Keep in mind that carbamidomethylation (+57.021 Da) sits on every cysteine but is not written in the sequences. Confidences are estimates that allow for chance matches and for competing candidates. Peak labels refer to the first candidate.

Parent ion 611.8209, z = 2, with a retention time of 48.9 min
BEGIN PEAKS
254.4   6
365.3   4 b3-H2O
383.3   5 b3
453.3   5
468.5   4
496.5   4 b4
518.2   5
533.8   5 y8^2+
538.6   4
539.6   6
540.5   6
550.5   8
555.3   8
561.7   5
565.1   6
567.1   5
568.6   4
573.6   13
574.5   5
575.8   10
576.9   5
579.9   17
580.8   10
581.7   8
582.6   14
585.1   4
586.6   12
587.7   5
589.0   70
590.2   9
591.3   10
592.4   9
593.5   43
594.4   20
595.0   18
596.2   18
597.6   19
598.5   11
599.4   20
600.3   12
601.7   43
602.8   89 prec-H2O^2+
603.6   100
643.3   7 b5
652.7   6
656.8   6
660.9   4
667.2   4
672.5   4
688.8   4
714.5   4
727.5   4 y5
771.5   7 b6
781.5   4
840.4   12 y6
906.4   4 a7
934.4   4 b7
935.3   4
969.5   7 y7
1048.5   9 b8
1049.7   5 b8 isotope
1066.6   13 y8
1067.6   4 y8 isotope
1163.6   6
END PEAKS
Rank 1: RPEIFQYNR, 99%
Calculated monoisotopic mass: 1221.6255 Da
Cleavages seen: 8 of 8
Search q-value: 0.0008
Organism: Saccharomyces cerevisiae

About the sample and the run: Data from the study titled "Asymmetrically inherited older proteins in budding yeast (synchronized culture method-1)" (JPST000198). The specimen is from Saccharomyces cerevisiae. Sample details: material: mother cells; treatment: alpha-factor synchronization; time: one cell cycle after G1 release; fraction: fraction 22. The digestion used trypsin. The data come from LTQ Orbitrap. MS2 resolution: low (0.5 m/z tolerance).